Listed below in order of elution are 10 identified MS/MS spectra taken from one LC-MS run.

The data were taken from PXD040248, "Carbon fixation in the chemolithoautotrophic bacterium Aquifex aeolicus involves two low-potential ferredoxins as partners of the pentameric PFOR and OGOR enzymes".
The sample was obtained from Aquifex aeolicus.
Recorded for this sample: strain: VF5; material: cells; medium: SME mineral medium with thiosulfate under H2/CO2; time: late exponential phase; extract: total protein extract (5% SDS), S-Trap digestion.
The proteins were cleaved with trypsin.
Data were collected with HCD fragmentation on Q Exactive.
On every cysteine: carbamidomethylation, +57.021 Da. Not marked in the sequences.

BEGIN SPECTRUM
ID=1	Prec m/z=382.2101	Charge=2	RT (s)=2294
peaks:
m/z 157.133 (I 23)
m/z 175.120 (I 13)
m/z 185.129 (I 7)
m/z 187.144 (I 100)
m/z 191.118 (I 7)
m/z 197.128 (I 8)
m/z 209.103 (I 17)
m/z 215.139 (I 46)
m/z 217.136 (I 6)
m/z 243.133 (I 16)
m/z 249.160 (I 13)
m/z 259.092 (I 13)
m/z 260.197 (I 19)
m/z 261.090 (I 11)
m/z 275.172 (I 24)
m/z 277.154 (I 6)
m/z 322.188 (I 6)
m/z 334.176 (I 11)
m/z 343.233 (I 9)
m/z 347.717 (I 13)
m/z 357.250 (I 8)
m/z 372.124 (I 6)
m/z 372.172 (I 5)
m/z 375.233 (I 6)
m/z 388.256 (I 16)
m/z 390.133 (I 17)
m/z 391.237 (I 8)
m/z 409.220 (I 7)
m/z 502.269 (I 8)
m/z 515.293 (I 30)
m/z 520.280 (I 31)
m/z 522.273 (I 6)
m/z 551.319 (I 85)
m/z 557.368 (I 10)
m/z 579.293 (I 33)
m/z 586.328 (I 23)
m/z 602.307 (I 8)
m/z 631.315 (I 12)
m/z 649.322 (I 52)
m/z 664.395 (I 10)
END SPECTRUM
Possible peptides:
- LAGM(ox)SIR	0.90
Molecular formula: C31H58N10O10S | Calculated mass: 762.4058 Da
What each peak is:
ion	m/z
a(2)+	157.133
y(1)+	175.120
b(2)+	185.129
y(3)+	375.233
y(5)-CH4SO+	515.293
y(4)+	522.273
y(5)+	579.293
y(6)-CH4SO+	586.328

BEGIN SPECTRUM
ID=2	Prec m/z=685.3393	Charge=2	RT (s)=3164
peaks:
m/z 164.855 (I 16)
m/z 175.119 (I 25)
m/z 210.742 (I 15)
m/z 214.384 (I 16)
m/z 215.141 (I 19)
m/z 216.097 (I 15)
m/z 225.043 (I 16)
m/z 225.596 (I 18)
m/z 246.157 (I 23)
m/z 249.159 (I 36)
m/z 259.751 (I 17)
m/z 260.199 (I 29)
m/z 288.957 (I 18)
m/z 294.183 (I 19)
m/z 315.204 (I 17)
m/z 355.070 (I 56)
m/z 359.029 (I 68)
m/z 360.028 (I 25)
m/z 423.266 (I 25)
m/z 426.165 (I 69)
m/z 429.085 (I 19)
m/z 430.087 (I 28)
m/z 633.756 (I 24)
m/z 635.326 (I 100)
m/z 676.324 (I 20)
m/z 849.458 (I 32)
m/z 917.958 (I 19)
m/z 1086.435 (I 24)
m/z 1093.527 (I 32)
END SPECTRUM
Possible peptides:
- IYDETLPPEHR	0.90
Molecular formula: C61H92N16O20 | Calculated mass: 1368.6674 Da
What each peak is:
ion	m/z
y(1)+	175.119
a(2)+	249.159
y(5)+	635.326
p-H2O++	676.324
y(7)+	849.458
y(9)+	1093.527

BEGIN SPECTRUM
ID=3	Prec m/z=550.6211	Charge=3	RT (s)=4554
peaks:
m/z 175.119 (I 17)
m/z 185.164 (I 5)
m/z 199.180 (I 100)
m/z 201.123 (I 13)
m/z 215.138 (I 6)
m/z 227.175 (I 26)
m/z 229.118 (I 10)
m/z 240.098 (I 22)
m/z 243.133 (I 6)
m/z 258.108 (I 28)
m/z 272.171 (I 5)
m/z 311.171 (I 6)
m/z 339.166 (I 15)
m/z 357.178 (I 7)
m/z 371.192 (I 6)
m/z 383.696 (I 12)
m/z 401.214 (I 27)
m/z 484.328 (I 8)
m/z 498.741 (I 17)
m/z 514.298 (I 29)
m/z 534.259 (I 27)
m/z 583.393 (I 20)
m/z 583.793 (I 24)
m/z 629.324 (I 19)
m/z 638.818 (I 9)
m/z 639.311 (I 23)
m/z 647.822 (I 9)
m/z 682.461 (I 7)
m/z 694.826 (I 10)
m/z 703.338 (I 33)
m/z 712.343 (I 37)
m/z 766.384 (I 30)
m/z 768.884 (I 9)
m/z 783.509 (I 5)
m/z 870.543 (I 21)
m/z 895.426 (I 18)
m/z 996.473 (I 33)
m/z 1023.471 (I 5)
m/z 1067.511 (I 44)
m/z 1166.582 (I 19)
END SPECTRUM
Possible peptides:
- LIEQVATEHDLPER	0.99
Molecular formula: C71H116N20O25 | Calculated mass: 1648.8420 Da
What each peak is:
ion	m/z
y(1)+	175.119
a(2)+	199.180
int IE-CO	215.138
b(2)+	227.175
int EQ-H2O	240.098
int IE	243.133
int EQ	258.108
int EQV-H2O	339.166
int EQV	357.178
int IEQ	371.192
y(6)++	383.696
y(3)+	401.214
y(8)++	498.741
y(4)+	514.298
y(9)++	534.259
y(10)++	583.793
y(5)+	629.324
y(11)-H2O++	638.818
y(11)-NH3++	639.311
y(11)++	647.822
y(12)-H2O++	703.338
y(12)++	712.343
y(6)+	766.384
y(13)++	768.884
y(7)+	895.426
y(8)+	996.473
y(9)+	1067.511
y(10)+	1166.582
Likely co-fragmented peptide: VESTVVVIPR (2+), giving b(2)+ 229.118, y(2)+ 272.171, y(5)+ 583.393, y(6)+ 682.461, y(7)+ 783.509, y(8)+ 870.543

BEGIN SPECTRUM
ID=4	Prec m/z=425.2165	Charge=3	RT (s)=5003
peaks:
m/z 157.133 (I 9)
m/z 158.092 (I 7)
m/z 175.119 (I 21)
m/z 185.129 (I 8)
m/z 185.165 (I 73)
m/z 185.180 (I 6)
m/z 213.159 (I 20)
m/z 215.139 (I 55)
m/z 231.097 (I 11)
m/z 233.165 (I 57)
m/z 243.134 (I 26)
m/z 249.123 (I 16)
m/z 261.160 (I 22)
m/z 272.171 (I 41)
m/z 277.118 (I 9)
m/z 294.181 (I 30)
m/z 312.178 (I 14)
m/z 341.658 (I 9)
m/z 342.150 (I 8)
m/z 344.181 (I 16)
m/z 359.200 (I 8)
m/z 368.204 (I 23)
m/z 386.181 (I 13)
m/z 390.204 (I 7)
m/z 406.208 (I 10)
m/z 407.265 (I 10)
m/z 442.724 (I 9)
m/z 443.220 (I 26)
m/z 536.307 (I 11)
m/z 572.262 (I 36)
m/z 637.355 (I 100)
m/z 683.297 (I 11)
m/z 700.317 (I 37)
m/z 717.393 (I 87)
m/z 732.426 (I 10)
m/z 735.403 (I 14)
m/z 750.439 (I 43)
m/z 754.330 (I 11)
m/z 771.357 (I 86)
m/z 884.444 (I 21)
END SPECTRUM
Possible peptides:
- LEFLAQEMHR	0.99
Molecular formula: C56H88N16O16S | Calculated mass: 1272.6285 Da
What each peak is:
ion	m/z
y(1)-NH3+	158.092
y(1)+	175.119
a(2)+	215.139
b(2)+	243.134
y(2)+	312.178
y(5)-H2O++	341.658
y(5)-NH3++	342.150
y(6)++	386.181
b(3)+	390.204
y(7)++	442.724
y(3)+	443.220
y(4)+	572.262
y(5)-NH3+	683.297
y(5)+	700.317
y(6)-NH3+	754.330
y(6)+	771.357
y(7)+	884.444
Likely co-fragmented peptide: VLTEIFK (2+), giving b(2)+ 213.159, y(2)+ 294.181, y(3)+ 407.265, y(4)+ 536.307, y(5)+ 637.355, y(6)+ 750.439

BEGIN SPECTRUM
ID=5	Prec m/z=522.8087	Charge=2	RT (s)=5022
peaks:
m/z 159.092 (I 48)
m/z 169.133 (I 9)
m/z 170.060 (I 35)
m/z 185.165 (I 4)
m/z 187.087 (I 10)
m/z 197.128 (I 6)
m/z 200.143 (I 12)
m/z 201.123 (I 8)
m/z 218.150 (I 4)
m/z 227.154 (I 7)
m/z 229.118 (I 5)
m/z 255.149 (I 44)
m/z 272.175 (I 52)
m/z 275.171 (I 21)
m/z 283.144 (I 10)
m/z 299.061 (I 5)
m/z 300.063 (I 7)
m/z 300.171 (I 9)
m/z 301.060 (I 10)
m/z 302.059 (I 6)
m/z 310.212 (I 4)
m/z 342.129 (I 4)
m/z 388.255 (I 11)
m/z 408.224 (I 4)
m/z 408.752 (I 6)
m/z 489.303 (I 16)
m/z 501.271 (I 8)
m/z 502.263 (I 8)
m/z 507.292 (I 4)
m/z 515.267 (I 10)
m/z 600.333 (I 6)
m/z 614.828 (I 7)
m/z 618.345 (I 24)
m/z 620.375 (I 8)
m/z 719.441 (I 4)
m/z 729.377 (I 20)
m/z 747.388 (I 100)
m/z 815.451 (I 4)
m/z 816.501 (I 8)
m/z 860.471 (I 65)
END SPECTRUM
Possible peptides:
- VEPVIVFNK	0.90
Molecular formula: C50H81N11O13 | Calculated mass: 1043.6015 Da
What each peak is:
ion	m/z
a(2)+	201.123
b(2)+	229.118
y(3)+	408.224
y(7)++	408.752
y(4)+	507.292
y(5)+	620.375
y(6)+	719.441
y(7)+	816.501
Likely co-fragmented peptide: WLEETLGAK (2+), giving y(2)+ 218.150, y(3)+ 275.171, b(2)+ 300.171, y(4)+ 388.255, y(5)+ 489.303, y(6)+ 618.345, y(7)+ 747.388, y(8)+ 860.471

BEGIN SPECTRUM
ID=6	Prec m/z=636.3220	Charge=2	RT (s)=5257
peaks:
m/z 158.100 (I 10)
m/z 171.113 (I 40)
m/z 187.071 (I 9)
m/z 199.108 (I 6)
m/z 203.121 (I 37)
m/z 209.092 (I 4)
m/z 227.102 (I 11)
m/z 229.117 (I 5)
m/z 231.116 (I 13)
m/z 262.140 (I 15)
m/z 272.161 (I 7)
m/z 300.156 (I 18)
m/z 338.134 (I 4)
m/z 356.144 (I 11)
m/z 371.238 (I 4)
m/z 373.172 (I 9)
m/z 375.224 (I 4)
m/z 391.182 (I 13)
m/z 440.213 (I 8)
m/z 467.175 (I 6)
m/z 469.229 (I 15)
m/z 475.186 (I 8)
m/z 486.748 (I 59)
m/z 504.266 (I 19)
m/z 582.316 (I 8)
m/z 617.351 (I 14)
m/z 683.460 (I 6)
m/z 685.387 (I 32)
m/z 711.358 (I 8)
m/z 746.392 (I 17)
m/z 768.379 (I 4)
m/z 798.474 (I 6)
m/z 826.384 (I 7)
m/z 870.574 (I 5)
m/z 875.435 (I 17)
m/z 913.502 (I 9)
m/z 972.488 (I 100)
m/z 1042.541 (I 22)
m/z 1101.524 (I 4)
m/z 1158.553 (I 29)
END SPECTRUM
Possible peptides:
- LGEPEELIEDK	0.99
Molecular formula: C55H90N12O22 | Calculated mass: 1270.6293 Da
What each peak is:
ion	m/z
b(2)+	171.113
int GE	187.071
int EP-CO	199.108
int EP-H2O	209.092
int EP	227.102
y(2)+	262.140
a(3)+	272.161
b(3)+	300.156
int EPE-H2O	338.134
int EPE	356.144
y(3)-H2O+	373.172
y(3)+	391.182
int PEEL	469.229
y(8)++	486.748
y(4)+	504.266
int PEELI	582.316
y(5)+	617.351
int PEELIE	711.358
y(6)+	746.392
b(7)+	768.379
y(7)+	875.435
y(8)+	972.488
y(9)+	1101.524
y(10)+	1158.553

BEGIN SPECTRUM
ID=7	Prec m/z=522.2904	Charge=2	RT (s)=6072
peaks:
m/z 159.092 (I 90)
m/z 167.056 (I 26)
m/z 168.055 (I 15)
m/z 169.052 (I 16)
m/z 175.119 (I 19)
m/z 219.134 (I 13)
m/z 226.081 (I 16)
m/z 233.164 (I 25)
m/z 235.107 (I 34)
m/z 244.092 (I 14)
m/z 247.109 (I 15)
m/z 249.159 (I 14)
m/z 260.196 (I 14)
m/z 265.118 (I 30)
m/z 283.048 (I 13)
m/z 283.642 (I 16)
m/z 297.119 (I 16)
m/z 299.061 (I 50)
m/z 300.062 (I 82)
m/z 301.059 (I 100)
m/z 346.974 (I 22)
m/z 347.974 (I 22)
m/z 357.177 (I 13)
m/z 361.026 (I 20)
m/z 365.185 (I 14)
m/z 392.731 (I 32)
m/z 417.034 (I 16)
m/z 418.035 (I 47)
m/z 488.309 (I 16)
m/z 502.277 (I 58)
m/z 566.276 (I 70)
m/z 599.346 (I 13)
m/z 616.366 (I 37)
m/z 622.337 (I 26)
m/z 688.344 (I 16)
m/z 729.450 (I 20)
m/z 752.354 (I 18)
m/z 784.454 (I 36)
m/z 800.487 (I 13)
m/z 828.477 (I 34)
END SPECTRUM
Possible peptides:
- ENALQDLIK	0.90
Molecular formula: C45H78N12O16 | Calculated mass: 1042.5659 Da
What each peak is:
ion	m/z
b(2)-H2O+	226.081
b(2)+	244.092
y(2)+	260.196
b(3)-H2O+	297.119
y(4)+	488.309
y(5)+	616.366
y(6)+	729.450
y(7)+	800.487

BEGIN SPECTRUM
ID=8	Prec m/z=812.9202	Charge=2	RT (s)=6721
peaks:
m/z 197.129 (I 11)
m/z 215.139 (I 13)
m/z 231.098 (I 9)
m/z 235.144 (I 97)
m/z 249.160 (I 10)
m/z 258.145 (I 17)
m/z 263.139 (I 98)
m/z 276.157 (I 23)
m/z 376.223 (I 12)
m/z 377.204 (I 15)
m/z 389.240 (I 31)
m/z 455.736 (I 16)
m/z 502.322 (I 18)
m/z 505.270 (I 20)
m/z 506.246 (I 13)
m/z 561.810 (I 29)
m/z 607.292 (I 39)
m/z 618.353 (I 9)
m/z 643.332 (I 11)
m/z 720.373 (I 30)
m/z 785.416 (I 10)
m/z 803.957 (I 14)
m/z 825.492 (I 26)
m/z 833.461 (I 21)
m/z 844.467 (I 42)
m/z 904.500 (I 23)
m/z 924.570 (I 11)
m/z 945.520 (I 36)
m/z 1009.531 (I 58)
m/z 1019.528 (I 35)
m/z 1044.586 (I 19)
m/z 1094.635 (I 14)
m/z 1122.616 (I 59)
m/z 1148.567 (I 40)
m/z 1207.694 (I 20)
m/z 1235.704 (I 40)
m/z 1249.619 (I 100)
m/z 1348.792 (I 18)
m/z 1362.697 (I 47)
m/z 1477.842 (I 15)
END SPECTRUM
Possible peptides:
- VYITEDALITETEK	0.99
Molecular formula: C72H117N15O27 | Calculated mass: 1623.8243 Da
What each peak is:
ion	m/z
int IT-H2O	197.129
int IT	215.139
int TE	231.098
a(2)+	235.144
y(2)-H2O+	258.145
b(2)+	263.139
y(2)+	276.157
b(3)+	376.223
y(3)+	377.204
y(4)+	506.246
y(5)+	607.292
y(6)+	720.373
y(7)+	833.461
y(8)+	904.500
y(9)+	1019.528
y(10)+	1148.567
y(11)+	1249.619
y(12)+	1362.697
Likely co-fragmented peptide: RVEEEGLPVIILEK (2+), giving y(3)+ 389.240, y(4)+ 502.322, b(9)+ 1009.531, b(10)+ 1122.616, b(11)+ 1235.704, b(12)+ 1348.792

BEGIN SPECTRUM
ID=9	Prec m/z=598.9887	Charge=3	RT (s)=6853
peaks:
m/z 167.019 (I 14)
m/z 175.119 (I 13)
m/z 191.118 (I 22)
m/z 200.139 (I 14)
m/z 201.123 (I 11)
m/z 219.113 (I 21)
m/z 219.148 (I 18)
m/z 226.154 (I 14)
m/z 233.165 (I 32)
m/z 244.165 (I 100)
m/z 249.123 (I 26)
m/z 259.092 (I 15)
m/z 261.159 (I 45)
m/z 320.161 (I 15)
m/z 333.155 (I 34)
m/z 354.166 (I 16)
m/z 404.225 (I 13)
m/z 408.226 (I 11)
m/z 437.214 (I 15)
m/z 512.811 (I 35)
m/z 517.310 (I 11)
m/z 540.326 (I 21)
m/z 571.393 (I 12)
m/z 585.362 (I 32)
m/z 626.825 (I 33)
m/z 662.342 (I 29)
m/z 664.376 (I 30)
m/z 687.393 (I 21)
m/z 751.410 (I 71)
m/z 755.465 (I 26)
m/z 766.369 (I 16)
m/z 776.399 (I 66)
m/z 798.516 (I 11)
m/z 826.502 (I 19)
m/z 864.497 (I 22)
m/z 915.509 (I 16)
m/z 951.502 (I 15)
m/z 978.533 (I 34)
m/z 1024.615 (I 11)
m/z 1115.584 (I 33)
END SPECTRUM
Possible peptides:
- RGGVAVFIDAEHALDPK	0.90
Molecular formula: C80H127N23O24 | Calculated mass: 1793.9424 Da
What each peak is:
ion	m/z
y(2)-H2O+	226.154
y(2)+	244.165
int HALD	437.214
b(6)+	540.326
b(12)++	626.825
b(13)++	662.342
b(7)+	687.393
b(15)++	776.399
b(9)+	915.509
b(11)+	1115.584
Likely co-fragmented peptide: FANLSFITQR (2+), giving y(1)+ 175.119, b(2)+ 219.113, b(3)+ 333.155, y(3)+ 404.225, y(4)+ 517.310, y(5)+ 664.376, y(6)+ 751.410, y(7)+ 864.497, y(8)+ 978.533

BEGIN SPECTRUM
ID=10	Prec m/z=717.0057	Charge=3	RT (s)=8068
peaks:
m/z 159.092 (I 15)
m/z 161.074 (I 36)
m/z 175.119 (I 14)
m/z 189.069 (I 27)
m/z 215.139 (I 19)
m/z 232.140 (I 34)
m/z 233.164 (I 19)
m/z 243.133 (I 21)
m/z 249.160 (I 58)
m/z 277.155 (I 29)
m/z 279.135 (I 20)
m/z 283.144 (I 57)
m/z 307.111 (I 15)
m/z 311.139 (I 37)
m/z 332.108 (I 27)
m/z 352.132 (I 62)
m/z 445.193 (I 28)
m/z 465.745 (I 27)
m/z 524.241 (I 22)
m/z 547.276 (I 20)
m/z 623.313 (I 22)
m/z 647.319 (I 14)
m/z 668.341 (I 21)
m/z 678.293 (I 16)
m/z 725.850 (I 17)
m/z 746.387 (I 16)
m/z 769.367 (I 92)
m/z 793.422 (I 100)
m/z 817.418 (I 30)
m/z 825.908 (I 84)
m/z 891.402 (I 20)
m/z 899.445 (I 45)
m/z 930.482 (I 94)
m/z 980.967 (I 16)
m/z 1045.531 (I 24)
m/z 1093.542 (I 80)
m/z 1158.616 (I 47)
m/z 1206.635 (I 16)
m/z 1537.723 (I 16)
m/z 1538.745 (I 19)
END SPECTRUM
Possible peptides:
- GMYFISDEIYHGLVYEGR	0.99
Molecular formula: C99H141N23O29S | Calculated mass: 2147.9986 Da
What each peak is:
ion	m/z
a(2)+	161.074
y(1)+	175.119
b(2)+	189.069
int EI-CO	215.139
y(2)+	232.140
int EI	243.133
int YF-CO	283.144
int YF	311.139
int SDE	332.108
b(3)+	352.132
int ISDE	445.193
y(8)++	465.745
y(4)+	524.241
y(9)++	547.276
y(5)+	623.313
y(11)++	668.341
y(12)++	725.850
y(13)++	769.367
y(7)+	793.422
y(14)++	825.908
y(15)++	899.445
y(8)+	930.482
y(16)++	980.967
y(9)+	1093.542
y(10)+	1206.635
y(13)+	1537.723
Likely co-fragmented peptide: YILDLAVEWNAK (2+), giving b(2)+ 277.155, y(5)+ 647.319, y(6)+ 746.387, y(7)+ 817.418, y(9)+ 1045.531, y(10)+ 1158.616